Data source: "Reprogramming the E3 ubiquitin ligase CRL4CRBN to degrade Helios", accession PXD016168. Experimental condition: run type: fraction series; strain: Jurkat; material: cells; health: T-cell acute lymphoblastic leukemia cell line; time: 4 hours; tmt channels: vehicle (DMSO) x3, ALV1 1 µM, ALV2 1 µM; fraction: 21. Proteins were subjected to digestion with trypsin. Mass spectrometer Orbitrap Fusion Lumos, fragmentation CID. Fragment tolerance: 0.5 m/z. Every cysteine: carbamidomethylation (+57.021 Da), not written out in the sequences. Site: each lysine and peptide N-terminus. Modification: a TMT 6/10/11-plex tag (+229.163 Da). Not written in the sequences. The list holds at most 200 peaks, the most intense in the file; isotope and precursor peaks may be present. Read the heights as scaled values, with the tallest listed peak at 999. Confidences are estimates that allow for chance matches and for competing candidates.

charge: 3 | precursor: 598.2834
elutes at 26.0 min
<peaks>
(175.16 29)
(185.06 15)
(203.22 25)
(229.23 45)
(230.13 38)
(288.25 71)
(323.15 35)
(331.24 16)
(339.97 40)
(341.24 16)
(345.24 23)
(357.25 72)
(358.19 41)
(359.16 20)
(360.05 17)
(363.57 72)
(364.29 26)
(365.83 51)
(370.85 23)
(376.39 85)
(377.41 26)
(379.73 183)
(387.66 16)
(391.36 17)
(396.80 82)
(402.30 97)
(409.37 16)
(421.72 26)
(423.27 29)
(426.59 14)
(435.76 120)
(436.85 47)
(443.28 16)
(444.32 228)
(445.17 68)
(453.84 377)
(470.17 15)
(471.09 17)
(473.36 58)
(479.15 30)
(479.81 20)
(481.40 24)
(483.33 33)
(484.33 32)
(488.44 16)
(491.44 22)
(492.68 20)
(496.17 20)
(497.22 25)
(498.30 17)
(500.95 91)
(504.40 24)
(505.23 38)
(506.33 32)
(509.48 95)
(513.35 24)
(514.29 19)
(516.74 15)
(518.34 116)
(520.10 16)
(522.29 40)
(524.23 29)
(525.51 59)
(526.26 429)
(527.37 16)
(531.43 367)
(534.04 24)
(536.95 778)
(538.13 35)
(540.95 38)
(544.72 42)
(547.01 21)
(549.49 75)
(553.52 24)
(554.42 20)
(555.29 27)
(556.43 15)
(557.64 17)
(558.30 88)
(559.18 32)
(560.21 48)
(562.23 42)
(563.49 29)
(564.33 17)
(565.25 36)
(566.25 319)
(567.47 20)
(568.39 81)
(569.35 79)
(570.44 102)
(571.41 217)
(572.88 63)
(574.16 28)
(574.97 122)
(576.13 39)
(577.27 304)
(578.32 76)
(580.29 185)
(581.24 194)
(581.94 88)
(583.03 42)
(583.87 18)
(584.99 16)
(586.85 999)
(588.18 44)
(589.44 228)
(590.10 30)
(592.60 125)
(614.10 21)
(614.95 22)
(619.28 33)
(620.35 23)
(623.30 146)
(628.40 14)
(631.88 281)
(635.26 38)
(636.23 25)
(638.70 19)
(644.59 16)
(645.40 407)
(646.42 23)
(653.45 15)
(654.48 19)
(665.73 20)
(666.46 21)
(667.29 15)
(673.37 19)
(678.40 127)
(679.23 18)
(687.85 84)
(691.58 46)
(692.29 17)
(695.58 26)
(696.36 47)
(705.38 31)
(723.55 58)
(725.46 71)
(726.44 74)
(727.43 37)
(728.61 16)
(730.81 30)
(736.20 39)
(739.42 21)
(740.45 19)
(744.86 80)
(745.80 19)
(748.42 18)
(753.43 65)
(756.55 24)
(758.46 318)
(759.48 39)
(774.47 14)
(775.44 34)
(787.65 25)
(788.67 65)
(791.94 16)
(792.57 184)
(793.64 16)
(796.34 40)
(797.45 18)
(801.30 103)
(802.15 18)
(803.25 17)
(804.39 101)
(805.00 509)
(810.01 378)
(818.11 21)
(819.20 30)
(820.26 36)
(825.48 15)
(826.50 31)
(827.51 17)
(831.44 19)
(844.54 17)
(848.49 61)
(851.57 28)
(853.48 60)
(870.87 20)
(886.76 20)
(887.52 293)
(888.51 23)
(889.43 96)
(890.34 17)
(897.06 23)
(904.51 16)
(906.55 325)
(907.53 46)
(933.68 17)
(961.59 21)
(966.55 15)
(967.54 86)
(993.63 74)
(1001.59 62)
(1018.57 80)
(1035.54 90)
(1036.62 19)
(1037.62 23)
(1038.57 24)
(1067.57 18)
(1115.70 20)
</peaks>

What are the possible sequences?
DGENLENNM[Oxidation]ENLR
Est. probability: 99%

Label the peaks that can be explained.
175.16 -> y1; 288.25 -> y2; 531.43 -> y4; 678.40 -> y5; 792.57 -> y6; 396.80 -> y6^2; 906.55 -> y7; 453.84 -> y7^2; 1035.54 -> y8; 518.34 -> y8^2; 574.97 -> y9^2; 345.24 -> b1; 645.40 -> b4; 758.46 -> b5; 887.52 -> b6; 444.32 -> b6^2; 1001.59 -> b7; 1115.70 -> b8; 558.30 -> b8^2; 810.01 -> b12^2; 1018.57 -> y8-NH3; 509.48 -> y8-H2O^2; 402.30 -> b2 or y3; 631.88 -> y10^2 or b9^2; 592.60 -> p-H2O^3; 646.42 -> b4 iso1; 679.23 -> y5 iso1; 759.48 -> b5 iso1; 793.64 -> y6 iso1; 907.53 -> y7 iso1; 1036.62 -> y8 iso1

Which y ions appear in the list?
y1, y2, y4, y5, y6, y7, y8 and y9.